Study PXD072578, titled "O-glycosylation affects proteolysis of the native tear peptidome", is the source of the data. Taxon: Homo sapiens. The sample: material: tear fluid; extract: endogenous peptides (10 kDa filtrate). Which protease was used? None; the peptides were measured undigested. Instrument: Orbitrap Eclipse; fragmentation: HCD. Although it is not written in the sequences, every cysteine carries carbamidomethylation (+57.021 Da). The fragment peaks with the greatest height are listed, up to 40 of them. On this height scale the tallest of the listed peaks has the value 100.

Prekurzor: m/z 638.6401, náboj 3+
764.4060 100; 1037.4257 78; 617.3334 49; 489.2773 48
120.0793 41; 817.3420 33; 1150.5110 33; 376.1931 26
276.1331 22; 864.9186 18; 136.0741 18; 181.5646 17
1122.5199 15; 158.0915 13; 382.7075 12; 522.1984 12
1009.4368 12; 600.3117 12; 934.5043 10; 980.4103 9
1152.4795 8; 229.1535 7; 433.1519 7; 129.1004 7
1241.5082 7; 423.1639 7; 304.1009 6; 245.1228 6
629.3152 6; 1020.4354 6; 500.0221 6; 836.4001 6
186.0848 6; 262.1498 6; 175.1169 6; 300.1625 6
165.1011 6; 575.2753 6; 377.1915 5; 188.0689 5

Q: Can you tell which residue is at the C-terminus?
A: Arginine (R)

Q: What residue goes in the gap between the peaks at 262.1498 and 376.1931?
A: That is a gap of 114.0433, so it matches asparagine (N) (residue mass 114.0429).

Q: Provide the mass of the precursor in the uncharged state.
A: It is 1912.898 Da, since (m/z − 1.00728) × 3 gives that value.

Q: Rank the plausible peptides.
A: {"NAGDRSTDYGIFQINSR": 0.99}

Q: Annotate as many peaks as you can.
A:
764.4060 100 y6; 1037.4257 78 b10; 617.3334 49 y5; 489.2773 48 y4
120.0793 41 imm. F; 817.3420 33 b8; 1150.5110 33 b11; 376.1931 26 y3
276.1331 22 internal-FQ; 864.9186 18 y15++; 136.0741 18 imm. Y; 181.5646 17 ?
1122.5199 15 a11; 158.0915 13 a2; 382.7075 12 y6++; 522.1984 12 ?
1009.4368 12 a10; 600.3117 12 y5-NH3; 934.5043 10 y8; 980.4103 9 b9
1152.4795 8 ?; 229.1535 7 ?; 433.1519 7 ?; 129.1004 7 ?
1241.5082 7 ?; 423.1639 7 ?; 304.1009 6 ?; 245.1228 6 y2-NH3
629.3152 6 ?; 1020.4354 6 ?; 500.0221 6 ?; 836.4001 6 y14++
186.0848 6 b2; 262.1498 6 y2; 175.1169 6 y1; 300.1625 6 y5-H2O++
165.1011 6 ?; 575.2753 6 ?; 377.1915 5 ?; 188.0689 5 ?

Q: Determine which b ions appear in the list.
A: b2, b8, b9, b10 and b11.

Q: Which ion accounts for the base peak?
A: Ion y6 is the peak at m/z 764.4060: the last 6 residues (FQINSR), charge 1+.

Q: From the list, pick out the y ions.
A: y1, y2, y3, y4, y5, y6, y8, y14 and y15.